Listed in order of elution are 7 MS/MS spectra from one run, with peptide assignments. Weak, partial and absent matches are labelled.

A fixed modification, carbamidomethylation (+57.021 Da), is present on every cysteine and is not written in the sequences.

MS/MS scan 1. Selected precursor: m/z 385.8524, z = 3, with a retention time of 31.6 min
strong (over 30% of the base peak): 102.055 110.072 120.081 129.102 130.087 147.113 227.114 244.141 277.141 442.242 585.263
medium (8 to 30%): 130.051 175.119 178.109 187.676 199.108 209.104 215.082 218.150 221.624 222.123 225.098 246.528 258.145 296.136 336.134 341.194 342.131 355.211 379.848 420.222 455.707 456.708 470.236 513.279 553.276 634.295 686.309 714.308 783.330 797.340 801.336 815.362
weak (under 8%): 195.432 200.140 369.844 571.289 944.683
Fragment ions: 147.113: y1, 218.150: y2, 355.211: y3, 178.109: y3²⁺, 442.242: y4, 221.624: y4²⁺, 571.289: y5, 686.309: y6, 815.362: y7, 456.708: y8²⁺, 244.141: b2, 341.194: b3, 470.236: b4, 585.263: b5, 714.308: b6, 801.336: b7, 129.102: y1-H2O, 130.087: y1-NH3, 200.140: y2-H2O, 553.276: y5-H2O, 277.141: y5-H2O²⁺, 797.340: y7-H2O, 227.114: b2-NH3, 783.330: b7-H2O, 379.848: p-H2O³⁺, 209.104: internal HA, 225.098: internal SH, 296.136: internal SHA, 342.131: internal PED, 102.055: immonium E, 110.072: immonium H
Possible identities: {"SRPEDESHAK": "almost certain"}
Species: Saccharomyces cerevisiae
Precursor neutral mass: 1154.535 Da
Termini: one end was not made by the enzyme

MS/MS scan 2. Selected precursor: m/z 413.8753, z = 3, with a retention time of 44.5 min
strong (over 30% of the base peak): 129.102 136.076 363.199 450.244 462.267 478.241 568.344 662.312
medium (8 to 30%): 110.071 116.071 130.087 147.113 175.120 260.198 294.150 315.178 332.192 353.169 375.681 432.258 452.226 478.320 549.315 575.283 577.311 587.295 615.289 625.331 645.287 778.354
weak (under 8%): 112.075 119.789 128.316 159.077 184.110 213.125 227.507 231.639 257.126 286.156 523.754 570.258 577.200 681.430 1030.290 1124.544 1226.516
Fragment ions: 175.120: y1, 363.199: y3, 462.267: y4, 231.639: y4²⁺, 625.331: y5, 452.226: b4, 615.289: b5, 778.354: b6, 587.295: a5, 110.071: immonium H, 136.076: immonium Y
Possible identities: {"KT[Formyl]HGYYVSTR": "about even", "K[Formyl]THGYYVSTR": "less likely"}
Same sequence; the site is what is uncertain.
Precursor neutral mass: 1238.604 Da

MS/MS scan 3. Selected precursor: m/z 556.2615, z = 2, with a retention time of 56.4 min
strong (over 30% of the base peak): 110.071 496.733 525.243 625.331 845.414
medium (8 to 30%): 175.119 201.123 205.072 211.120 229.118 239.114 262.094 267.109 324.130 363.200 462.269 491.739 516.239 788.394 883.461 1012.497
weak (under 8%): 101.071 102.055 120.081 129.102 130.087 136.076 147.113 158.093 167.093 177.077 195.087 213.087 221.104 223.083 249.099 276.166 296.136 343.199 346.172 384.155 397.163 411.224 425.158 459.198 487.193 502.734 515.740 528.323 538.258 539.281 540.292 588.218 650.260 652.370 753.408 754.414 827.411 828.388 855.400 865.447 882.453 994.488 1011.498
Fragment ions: 175.119: y1, 276.166: y2, 363.200: y3, 462.269: y4, 625.331: y5, 788.394: y6, 845.414: y7, 491.739: y8²⁺, 267.109: b2, 324.130: b3, 487.193: b4, 650.260: b5, 158.093: y1-NH3, 346.172: y3-NH3, 827.411: y7-H2O, 828.388: y7-NH3, 249.099: b2-H2O, 102.055: a1, 239.114: a2, 296.136: a3, 459.198: a4, 167.093: internal HG-CO, 195.087: internal HG, 384.155: internal GYY, 110.071: immonium H, 136.076: immonium Y
Possible identities: {"[Formyl]-THGYYVSTR": "highly likely", "T[Formyl]HGYYVSTR": "less likely"}
Same sequence; the site is what is uncertain.
Species: Saccharomyces cerevisiae
Precursor neutral mass: 1110.508 Da

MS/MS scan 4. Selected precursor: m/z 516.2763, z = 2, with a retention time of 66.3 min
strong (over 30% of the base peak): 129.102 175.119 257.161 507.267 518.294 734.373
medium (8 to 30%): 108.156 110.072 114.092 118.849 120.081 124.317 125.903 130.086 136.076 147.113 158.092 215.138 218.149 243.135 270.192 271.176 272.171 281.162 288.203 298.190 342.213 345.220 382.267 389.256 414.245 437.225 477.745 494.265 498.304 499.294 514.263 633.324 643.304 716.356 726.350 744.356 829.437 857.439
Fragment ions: 175.119: y1, 288.203: y2, 389.256: y3, 518.294: y4, 633.324: y5, 734.373: y6, 298.190: b2, 514.263: b4, 643.304: b5, 744.356: b6, 857.439: b7, 158.092: y1-NH3, 271.176: y2-NH3, 716.356: y6-H2O, 437.225: y7-NH3²⁺, 281.162: b2-NH3, 726.350: b6-H2O, 114.092: a1, 270.192: a2, 507.267: p-H2O²⁺, 215.138: internal TL
Possible identities: {"[Formyl]-LRTDETLR": "more likely than not"}
Precursor neutral mass: 1030.538 Da

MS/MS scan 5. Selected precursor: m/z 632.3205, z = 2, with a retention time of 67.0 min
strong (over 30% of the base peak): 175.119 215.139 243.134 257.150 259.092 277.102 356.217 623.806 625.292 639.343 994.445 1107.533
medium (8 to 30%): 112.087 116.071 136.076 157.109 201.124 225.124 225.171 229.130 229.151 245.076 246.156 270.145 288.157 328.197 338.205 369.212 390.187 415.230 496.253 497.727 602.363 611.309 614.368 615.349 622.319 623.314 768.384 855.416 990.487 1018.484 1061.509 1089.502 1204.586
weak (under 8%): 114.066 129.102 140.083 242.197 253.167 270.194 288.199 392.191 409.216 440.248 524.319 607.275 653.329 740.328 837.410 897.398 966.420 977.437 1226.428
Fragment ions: no assignments
Possible identities: no reliable match
Precursor neutral mass: 1262.626 Da

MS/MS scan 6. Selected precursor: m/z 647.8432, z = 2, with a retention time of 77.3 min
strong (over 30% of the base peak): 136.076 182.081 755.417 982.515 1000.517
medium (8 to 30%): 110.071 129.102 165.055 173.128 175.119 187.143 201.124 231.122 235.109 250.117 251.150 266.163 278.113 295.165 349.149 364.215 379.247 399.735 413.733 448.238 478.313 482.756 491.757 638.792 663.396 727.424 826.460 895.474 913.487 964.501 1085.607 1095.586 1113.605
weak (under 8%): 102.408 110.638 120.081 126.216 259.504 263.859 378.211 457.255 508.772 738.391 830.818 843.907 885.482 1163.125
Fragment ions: 182.081: y1, 295.165: y2, 266.163: b2, 379.247: b3, 478.313: b4, 755.417: b6, 378.211: b6²⁺, 826.460: b7, 413.733: b7²⁺, 913.487: b8, 457.255: b8²⁺, 1000.517: b9, 1113.605: b10, 738.391: b6-NH3, 895.474: b8-H2O, 448.238: b8-H2O²⁺, 982.515: b9-H2O, 491.757: b9-H2O²⁺, 1095.586: b10-H2O, 727.424: a6, 1085.607: a10, 173.128: internal SL-CO, 201.124: internal SL, 235.109: internal YA, 250.117: internal NY-CO, 251.150: internal HI, 278.113: internal NY, 349.149: internal NYA, 110.071: immonium H, 136.076: immonium Y
Possible identities: {"KHIVNYASSLY": "almost certain"}
Species: Saccharomyces cerevisiae
Precursor neutral mass: 1293.672 Da
Termini: one end was not made by the enzyme

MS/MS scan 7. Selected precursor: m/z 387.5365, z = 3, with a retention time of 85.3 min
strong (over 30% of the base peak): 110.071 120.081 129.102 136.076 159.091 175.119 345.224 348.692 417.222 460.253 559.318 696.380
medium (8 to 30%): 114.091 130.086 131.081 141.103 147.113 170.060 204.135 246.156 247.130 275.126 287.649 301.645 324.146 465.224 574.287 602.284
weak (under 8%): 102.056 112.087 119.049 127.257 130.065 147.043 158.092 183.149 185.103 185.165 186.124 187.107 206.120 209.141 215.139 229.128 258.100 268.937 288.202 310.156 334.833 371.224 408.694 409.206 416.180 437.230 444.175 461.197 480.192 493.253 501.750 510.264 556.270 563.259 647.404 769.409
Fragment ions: 175.119: y1, 246.156: y2, 345.224: y3, 460.253: y4, 559.318: y5, 696.380: y6, 348.692: y6²⁺, 417.222: y7²⁺, 510.264: y8²⁺, 465.224: b3, 602.284: b4, 301.645: b4²⁺, 408.694: b6²⁺, 158.092: y1-NH3, 229.128: y2-NH3, 501.750: y8-NH3²⁺, 310.156: b2-H2O, 114.091: a1, 437.230: a3, 574.287: a4, 247.130: internal HH-CO, 275.126: internal HH, 324.146: internal WH, 110.071: immonium H, 112.087: immonium R-NH3, 159.091: immonium W
Possible identities: {"[Formyl]-LWHHVDVAR": "highly likely"}
Species: Saccharomyces cerevisiae
Precursor neutral mass: 1159.588 Da

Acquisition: The sample originates from Saccharomyces cerevisiae. The study asks how assembly of respiratory complex IV and ATP synthase (complex V) is coordinated in yeast mitochondria, identifying the protein Mra1 as a brake on complex IV assembly. Mitochondria from wild-type and knockout yeast were analysed by complexome profiling (blue-native gel slices) and by differential label-free proteomics of triplicate mitochondrial preparations. Experimental condition: material: mitochondria. The protease here was trypsin. MS used: Orbitrap Exploris 480.